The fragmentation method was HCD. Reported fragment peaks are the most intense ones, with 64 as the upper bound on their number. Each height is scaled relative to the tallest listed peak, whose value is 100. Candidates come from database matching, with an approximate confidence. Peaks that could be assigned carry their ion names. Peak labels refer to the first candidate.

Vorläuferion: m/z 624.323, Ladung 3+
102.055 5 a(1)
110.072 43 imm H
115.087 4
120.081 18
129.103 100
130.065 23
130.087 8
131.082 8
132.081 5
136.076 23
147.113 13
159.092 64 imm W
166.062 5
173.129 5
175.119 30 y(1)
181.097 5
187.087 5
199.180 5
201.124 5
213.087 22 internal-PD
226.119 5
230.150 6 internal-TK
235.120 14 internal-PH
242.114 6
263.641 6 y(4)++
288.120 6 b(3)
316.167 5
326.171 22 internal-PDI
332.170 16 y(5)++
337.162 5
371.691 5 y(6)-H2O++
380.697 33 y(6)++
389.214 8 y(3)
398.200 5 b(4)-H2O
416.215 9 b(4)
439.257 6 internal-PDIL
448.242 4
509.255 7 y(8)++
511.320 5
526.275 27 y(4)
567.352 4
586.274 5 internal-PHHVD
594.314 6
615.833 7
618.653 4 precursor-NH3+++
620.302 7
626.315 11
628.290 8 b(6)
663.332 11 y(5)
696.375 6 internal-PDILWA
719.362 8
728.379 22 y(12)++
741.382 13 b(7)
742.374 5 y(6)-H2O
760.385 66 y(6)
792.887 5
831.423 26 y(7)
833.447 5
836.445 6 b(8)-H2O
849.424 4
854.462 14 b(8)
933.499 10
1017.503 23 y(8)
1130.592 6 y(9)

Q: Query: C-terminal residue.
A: R = arginine.

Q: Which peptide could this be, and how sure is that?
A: (+42.01)-SGTKPDILWAPHHVDR - 0.99

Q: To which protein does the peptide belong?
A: GATOR2 complex protein MIOS (MIOS, Q9NXC5), residues 2 to 17.

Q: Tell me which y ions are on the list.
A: y1, y3, y4, y5, y6, y7, y8, y9 and y12.